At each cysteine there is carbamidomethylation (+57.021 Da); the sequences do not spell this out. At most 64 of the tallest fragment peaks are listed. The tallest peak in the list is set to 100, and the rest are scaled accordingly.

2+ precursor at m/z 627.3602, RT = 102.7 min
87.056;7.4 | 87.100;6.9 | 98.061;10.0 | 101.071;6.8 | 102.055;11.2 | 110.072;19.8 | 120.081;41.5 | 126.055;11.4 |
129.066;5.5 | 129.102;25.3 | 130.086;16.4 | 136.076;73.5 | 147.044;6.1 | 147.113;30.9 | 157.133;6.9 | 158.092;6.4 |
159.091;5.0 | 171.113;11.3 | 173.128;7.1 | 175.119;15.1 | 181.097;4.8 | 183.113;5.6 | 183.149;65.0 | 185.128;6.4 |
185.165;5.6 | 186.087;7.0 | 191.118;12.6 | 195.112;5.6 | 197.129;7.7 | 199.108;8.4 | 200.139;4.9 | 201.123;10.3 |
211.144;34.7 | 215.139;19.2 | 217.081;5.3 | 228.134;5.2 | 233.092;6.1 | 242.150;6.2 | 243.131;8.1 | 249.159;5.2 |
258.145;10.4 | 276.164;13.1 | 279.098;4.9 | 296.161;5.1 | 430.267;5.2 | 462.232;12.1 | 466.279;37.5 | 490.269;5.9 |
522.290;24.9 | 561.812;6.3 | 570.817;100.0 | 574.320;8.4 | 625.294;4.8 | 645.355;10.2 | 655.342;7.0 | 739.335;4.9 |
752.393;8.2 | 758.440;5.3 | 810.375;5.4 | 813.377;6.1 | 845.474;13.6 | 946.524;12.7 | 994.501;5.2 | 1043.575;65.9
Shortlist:
- LPPTSLANALEK, probability 99%
Mods: none | Chemical formula: C56H96N14O18 | Intensity explained: 57% | Backbone bonds with an ion: 8 of 11 | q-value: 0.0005 | Order not shown by the fragments: N8-E11
Ions assigned: N immonium = 87.056; E immonium = 102.055; y1-H2O = 129.102; y1-NH3 = 130.086; y1 = 147.113; internal LA-CO = 157.133; internal AN-CO = 158.092; internal PT-CO = 171.113; internal SL-CO = 173.128; internal PT-H2O = 181.097; internal SL-H2O = 183.113; a2 = 183.149; internal LA = 185.128; internal AN = 186.087; internal PP = 195.112; internal PT = 199.108; internal SL = 201.123; b2 = 211.144; y2-H2O = 258.145; internal PPT = 296.161; y10²⁺ = 522.290; y11-H2O²⁺ = 561.812; y11²⁺ = 570.817; y5 = 574.320; y6 = 645.355; y7 = 758.440; y8 = 845.474; y9 = 946.524; y10 = 1043.575

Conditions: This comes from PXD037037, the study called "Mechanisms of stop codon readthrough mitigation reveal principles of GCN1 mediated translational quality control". The study's record names Caenorhabditis elegans and Homo sapiens. The sample was digested using trypsin. Instrument: Q Exactive HF, HCD.